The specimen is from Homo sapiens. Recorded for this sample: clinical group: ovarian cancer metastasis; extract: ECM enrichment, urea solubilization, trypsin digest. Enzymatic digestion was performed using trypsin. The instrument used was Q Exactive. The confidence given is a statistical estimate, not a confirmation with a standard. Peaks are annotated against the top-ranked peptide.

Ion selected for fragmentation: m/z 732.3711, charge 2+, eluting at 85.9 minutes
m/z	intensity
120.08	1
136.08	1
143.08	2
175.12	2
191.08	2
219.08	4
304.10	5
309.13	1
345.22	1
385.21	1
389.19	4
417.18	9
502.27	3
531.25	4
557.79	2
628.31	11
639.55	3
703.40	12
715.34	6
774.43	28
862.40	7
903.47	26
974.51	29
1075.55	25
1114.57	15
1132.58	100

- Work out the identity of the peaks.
  * 175.12 = y1
* 345.22 = y3
* 703.40 = y6
* 774.43 = y7
* 903.47 = y8
* 974.51 = y9
* 1075.55 = y10
* 1132.58 = y11
* 219.08 = b2
* 389.19 = b4
* 1114.57 = y11-H2O
* 557.79 = y11-H2O^2+
* 191.08 = a2

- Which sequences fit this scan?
  SMIGTAEAMNLGIR (prob. 99%)

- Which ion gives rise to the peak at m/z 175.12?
  The identity of the m/z 175.12 peak is y1: the last residue (R), charge 1+.

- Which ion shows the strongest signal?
  At m/z 1132.58 the ion is y11, which denotes the last 11 residues (GTAEAMNLGIR), charge 1+.

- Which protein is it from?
  3-hydroxyisobutyrate dehydrogenase, mitochondrial (HIBADH, P31937), residues 219 to 232.

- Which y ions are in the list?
  y1, y3, y6, y7, y8, y9, y10 and y11.